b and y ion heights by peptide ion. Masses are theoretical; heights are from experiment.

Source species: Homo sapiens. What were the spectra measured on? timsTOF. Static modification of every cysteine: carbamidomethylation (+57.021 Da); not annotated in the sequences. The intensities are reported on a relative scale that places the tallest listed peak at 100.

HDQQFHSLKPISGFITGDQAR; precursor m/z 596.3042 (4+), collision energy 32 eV
246.156	26	y2
374.215	37	y3
454.235	33	y8^2
489.242	14	y4
497.230	27	b8^2
546.263	64	y5
561.278	29	b9^2
647.311	100	y6
656.279	29	b5
738.373	11	b13^2
760.395	23	y7
793.338	17	b6
811.907	32	b14^2
868.449	42	b15^2
964.485	18	y9
993.454	10	b8

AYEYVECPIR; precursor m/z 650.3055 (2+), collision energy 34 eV
235.108	18	b2
288.203	9	y2
364.150	48	b3
385.256	35	y3
527.214	12	b4
545.286	56	y4
626.282	10	b5
674.329	100	y5
755.325	9	b6
773.397	68	y6
936.461	36	y7
1065.503	84	y8
1228.567	7	y9

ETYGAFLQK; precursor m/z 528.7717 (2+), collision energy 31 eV
275.171	100	y2
388.255	71	y3
535.324	70	y4
606.361	79	y5
663.382	55	y6
826.446	56	y7

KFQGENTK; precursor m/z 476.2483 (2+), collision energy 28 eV
362.203	35	y3
491.246	35	y4
548.267	22	y5
590.293	26	b5
676.326	67	y6
704.336	14	b6
805.384	44	b7
823.394	100	y7

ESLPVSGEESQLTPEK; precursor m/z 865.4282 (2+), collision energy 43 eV
373.208	100	y3
474.256	64	y4
526.287	73	b5
587.340	97	y5
802.430	78	y7
931.473	46	y8
1117.537	35	y10

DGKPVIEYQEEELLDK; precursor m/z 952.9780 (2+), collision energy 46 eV
262.140	43	y2
375.224	69	y3
398.203	39	b4
610.356	55	b6
739.398	100	b7
746.393	59	y6
902.462	12	b8
1003.494	43	y8
1166.558	41	y9
1288.606	51	b11
1507.753	13	y12

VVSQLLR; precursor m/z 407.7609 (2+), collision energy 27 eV
288.203	26	y2
401.287	18	y3
527.319	23	b5
529.346	30	y4
616.378	100	y5
715.446	33	y6

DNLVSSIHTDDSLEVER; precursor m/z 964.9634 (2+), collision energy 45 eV
343.161	38	b3
532.273	34	y4
962.443	47	y8
967.484	100	b9
1063.490	28	y9
1197.538	48	b11
1200.549	24	y10